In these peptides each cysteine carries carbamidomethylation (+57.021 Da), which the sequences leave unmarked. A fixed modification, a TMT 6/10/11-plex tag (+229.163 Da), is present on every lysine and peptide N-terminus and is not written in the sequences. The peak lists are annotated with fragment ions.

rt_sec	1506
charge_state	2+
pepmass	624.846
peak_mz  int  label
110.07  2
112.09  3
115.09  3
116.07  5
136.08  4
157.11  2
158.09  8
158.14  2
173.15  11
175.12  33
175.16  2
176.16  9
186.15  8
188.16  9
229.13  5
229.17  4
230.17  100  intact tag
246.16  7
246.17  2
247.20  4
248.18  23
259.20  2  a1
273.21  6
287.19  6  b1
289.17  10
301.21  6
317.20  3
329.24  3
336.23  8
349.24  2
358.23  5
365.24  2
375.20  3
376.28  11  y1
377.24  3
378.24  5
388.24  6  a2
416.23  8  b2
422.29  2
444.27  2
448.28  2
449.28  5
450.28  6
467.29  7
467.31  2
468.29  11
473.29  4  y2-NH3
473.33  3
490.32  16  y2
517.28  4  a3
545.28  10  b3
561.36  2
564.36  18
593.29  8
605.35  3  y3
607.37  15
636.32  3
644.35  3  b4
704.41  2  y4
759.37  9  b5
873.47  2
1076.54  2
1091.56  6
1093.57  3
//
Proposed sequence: GEEVDNK 0.99
Modifications: only the fixed ones | Calculated monoisotopic mass: 1247.6763 Da | Matched intensity: 38% | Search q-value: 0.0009 | From protein: Cytochrome P450 (EHUX00137_LOCUS42481, A0A7S3TQG1) | Protein's organism: Emiliania huxleyi | Observed mass: 1247.677 Da

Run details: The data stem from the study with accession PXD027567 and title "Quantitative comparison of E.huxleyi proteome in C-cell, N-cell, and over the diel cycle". Organism: Emiliania huxleyi. The digest was prepared with trypsin. For these measurements the instrument was Q Exactive HF and fragmentation was done by HCD.